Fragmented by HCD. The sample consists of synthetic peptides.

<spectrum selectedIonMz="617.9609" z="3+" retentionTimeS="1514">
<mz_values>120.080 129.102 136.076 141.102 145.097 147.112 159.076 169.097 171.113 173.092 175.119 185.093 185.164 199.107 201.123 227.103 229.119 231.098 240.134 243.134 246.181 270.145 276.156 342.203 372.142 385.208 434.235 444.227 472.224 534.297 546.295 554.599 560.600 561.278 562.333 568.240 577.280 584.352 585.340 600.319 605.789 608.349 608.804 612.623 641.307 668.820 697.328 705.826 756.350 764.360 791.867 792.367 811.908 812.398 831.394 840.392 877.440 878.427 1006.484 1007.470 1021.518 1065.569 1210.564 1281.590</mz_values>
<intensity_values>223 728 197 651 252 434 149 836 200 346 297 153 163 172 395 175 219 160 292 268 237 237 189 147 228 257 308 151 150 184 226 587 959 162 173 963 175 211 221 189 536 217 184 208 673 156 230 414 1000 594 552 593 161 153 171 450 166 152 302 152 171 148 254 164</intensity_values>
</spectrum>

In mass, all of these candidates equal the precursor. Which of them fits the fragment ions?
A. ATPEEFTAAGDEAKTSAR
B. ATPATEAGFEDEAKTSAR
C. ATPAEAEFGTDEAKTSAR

Candidate B: ATPATEAGFEDEAKTSAR.

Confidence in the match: 0.99
Peaks accounted for: 175.119 -> y1; 434.235 -> y4; 562.333 -> y5; 877.440 -> y8; 1006.484 -> y9; 577.280 -> y10²⁺; 1210.564 -> y11; 605.789 -> y11²⁺; 1281.590 -> y12; 641.307 -> y12²⁺; 705.826 -> y13²⁺; 756.350 -> y14²⁺; 791.867 -> y15²⁺; 840.392 -> y16²⁺; 560.600 -> y16³⁺; 173.092 -> b2; 270.145 -> b3; 831.394 -> y16-H2O²⁺; 145.097 -> a2; 120.080 -> Imm-F; 792.367 -> y15²⁺ iso1